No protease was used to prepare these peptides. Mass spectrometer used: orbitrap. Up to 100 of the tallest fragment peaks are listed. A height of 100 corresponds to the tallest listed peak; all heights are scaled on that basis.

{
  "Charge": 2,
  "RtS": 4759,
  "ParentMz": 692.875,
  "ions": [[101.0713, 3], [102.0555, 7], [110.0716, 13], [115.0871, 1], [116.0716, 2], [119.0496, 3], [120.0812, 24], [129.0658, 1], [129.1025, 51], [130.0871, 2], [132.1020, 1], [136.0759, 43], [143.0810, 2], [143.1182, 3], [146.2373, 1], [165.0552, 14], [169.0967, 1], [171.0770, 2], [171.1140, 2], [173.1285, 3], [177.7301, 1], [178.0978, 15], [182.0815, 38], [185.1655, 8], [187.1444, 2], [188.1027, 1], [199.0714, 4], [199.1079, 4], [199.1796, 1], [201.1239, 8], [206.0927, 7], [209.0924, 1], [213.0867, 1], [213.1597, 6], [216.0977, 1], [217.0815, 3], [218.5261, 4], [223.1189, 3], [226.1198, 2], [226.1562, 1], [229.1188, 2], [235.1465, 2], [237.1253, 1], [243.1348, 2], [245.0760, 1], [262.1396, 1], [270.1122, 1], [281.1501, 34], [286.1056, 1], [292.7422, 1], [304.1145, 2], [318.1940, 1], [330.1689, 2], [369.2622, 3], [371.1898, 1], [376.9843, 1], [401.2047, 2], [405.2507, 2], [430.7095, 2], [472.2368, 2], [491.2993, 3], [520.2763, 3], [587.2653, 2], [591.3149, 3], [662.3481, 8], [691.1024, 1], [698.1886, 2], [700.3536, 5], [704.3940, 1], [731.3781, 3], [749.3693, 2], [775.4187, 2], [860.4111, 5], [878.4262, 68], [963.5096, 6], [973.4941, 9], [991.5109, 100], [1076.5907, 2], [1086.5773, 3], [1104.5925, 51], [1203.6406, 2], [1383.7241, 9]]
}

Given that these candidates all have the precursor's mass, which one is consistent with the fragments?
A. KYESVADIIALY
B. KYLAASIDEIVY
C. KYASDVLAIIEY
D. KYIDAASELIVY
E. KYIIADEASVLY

D
Matched b and y fragment ions: 2 for A, 6 for B, 2 for C, 9 for D and 5 for E.

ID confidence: 99%
Fragment assignments: Imm-E = 102.0555, internal-AA-CO = 115.0871, Imm-Y = 136.0759, internal-AA = 143.0810, y1 = 182.0815, internal-IV-CO = 185.1655, internal-SE-H2O = 199.0714, internal-ID-CO = 201.1239, internal-IV = 213.1597, internal-SE = 217.0815, internal-ID = 229.1188, internal-EL = 243.1348, y2 = 281.1501, internal-SEL = 330.1689, internal-IDAA = 371.1898, internal-ASEL = 401.2047, b3 = 405.2507, b8-H2O(2+) = 430.7095, b4 = 520.2763, b5 = 591.3149, b6 = 662.3481, b7-H2O = 731.3781, b8-H2O = 860.4111, b8 = 878.4262, a9 = 963.5096, b9-H2O = 973.4941, b9 = 991.5109, b10-H2O = 1086.5773, b10 = 1104.5925